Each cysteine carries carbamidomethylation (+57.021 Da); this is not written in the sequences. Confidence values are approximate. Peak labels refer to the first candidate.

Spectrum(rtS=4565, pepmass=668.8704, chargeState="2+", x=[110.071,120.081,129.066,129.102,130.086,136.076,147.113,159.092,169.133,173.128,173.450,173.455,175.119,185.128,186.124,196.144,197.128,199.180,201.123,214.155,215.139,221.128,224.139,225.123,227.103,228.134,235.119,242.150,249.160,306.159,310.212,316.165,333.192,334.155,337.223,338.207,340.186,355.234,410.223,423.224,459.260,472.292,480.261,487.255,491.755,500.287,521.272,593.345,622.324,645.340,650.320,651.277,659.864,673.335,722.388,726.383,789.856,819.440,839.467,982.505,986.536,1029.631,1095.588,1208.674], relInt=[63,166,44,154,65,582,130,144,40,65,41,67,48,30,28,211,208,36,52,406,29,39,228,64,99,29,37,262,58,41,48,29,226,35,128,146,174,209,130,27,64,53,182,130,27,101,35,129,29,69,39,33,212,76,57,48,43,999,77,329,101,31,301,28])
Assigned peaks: 147.11 (y(1)), 333.19 (y(2)), 480.26 (y(3)), 593.35 (y(4)), 722.39 (y(5)), 819.44 (y(6)), 410.22 (y(6) 2+), 982.51 (y(7)), 491.76 (y(7) 2+), 1095.59 (y(8)), 1208.67 (y(9)), 242.15 (b(2)), 355.23 (b(3)), 129.10 (y(1)-H2O), 130.09 (y(1)-NH3), 316.17 (y(2)-NH3), 224.14 (b(2)-H2O), 225.12 (b(2)-NH3), 337.22 (b(3)-H2O), 338.21 (b(3)-NH3), 500.29 (b(4)-H2O), 726.38 (b(6)-H2O), 839.47 (b(7)-H2O), 986.54 (b(8)-H2O), 214.16 (a(2)), 659.86 (precursor-H2O 2+), 227.10 (internal PE), 306.16 (internal FW-CO), 334.16 (internal FW), 340.19 (internal PEL), 487.26 (internal PELF), 673.34 (internal PELFW), 120.08 (imm. F), 136.08 (imm. Y), 159.09 (imm. W)
Proposed sequence: QLLYPELFWK
How sure: almost certain, 99%
Elemental formula: C68H97N13O15
Error: +2.6 ppm
Intensity explained: 80%
Bonds covered: 9 of 9
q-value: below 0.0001
From protein: Mu-like prophage protein gp29 (SMUL_1788, A0AA86DYB3)
Residues: 193-202
Organism: Sulfurospirillum multivorans
Neutral mass: 1335.726 Da
Residues whose order the peaks leave open: none

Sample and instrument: The study's record names Sulfurospirillum multivorans and Sulfurospirillum cavolei NBRC 109482. The sample: material: cells; extract: crude extract, short SDS gel cleanup. Proteins were cut into peptides with trypsin. The instrument was Orbitrap Fusion, and the fragmentation method was HCD.